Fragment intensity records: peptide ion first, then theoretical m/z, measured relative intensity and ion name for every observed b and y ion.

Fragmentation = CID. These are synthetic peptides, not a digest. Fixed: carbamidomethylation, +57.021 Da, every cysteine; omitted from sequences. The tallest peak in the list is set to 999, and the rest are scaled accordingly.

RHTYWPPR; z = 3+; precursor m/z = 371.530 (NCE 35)
147.587 34 b2++
175.119 457 y1
185.116 206 y3++
198.111 82 b3++
272.172 230 y2
278.156 306 y4++
279.643 567 b4++
294.167 260 b2
359.687 225 y5++
369.224 45 y3
395.215 267 b3
410.211 36 y6++
421.209 89 b6++
469.735 16 b7++
555.304 999 y4
558.278 710 b4
718.367 41 y5
744.358 78 b5
819.415 5 y6

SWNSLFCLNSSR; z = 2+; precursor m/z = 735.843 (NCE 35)
262.151 25 y2
274.119 90 b2
349.183 96 y3
368.674 13 y6++
388.162 30 b3
442.208 10 y7++
463.226 242 y4
475.194 116 b4
542.266 56 y9++
576.310 118 y5
588.278 166 b5
599.288 145 y10++
692.327 108 y11++
735.346 1 b6
736.341 5 y6
883.409 999 y7
895.377 49 b7
996.493 168 y8
1008.461 82 b8
1083.525 216 y9
1122.504 47 b9
1197.568 229 y10
1209.536 55 b10
1296.568 91 b11

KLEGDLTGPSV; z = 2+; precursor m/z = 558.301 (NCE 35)
205.118 41 y2
242.186 135 b2
272.142 6 b5++
302.171 358 y3
359.193 611 y4
371.229 221 b3
379.208 1 b7++
407.719 7 b8++
428.250 36 b4
456.245 143 b9++
460.240 482 y5
499.761 542 b10++
543.277 320 b5
573.324 231 y6
656.361 579 b6
688.351 28 y7
745.373 238 y8
757.409 999 b7
814.430 589 b8
874.415 203 y9
911.483 7 b9
987.499 7 y10
998.515 165 b10

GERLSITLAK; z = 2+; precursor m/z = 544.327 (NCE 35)
187.071 36 b2
218.150 231 y2
272.148 5 b5++
273.186 4 y5++
316.703 4 y6++
328.690 6 b6++
331.234 102 y3
343.172 71 b3
373.245 5 y7++
379.214 47 b7++
432.282 130 y4
435.756 45 b8++
451.295 434 y8++
456.257 31 b4
471.274 41 b9++
515.816 40 y9++
545.366 1 y5
632.398 79 y6
656.373 186 b6
745.482 106 y7
757.420 344 b7
870.504 718 b8
901.583 5 y8
941.541 999 b9
1030.625 1 y9

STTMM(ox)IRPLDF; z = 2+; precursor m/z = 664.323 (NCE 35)
281.113 42 y2
290.135 9 b3
324.179 8 y5++
394.197 3 y3
419.202 5 b7++
454.239 21 y7++
467.728 14 b8++
491.250 808 y4
524.270 29 b9++
568.211 97 b5
570.283 198 y9++
581.783 520 b10++
620.807 130 y10++
647.351 485 y5
681.295 106 b6
760.435 165 y6
837.396 999 b7
907.471 121 y7
934.448 4 b8
1038.511 56 y8
1047.533 87 b9
1139.559 31 y9
1162.559 16 b10